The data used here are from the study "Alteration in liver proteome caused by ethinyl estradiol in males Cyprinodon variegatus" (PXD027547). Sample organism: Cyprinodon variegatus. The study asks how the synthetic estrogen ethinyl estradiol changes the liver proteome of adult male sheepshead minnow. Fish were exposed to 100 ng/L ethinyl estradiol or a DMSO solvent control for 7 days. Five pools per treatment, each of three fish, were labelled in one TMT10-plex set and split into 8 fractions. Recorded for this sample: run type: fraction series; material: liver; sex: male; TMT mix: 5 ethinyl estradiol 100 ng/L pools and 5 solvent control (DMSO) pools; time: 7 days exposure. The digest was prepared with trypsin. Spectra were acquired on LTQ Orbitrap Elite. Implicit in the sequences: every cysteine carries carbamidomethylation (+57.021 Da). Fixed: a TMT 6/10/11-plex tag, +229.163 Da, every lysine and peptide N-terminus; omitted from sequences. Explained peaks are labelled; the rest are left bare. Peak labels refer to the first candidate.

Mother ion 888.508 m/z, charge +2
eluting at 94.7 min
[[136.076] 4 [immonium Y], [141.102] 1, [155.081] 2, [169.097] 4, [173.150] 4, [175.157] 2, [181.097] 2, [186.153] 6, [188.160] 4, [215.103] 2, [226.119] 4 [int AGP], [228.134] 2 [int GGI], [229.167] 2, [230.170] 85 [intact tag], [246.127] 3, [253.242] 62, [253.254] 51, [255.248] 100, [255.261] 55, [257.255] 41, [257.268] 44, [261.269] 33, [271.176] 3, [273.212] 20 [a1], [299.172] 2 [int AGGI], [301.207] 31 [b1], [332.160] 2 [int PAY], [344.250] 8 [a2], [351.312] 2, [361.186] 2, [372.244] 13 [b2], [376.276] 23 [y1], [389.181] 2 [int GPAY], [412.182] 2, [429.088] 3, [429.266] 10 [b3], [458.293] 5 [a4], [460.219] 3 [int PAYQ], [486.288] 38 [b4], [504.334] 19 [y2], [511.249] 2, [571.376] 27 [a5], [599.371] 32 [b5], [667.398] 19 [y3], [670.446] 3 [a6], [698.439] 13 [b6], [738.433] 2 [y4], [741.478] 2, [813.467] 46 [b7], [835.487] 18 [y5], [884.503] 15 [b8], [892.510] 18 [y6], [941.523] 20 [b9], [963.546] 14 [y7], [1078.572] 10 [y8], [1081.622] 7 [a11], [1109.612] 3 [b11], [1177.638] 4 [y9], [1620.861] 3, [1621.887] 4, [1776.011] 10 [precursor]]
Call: AAGGIVDAGPAYQK, probability 0.99
Modified residues: only the fixed ones | Calculated monoisotopic mass: 1774.9983 Da | Share of listed intensity explained: 55% | Bond coverage: 13 of 13 | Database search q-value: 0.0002 | Taxon: Cyprinodon variegatus | Precursor neutral mass: 1775.001 Da | Order taken from the database: none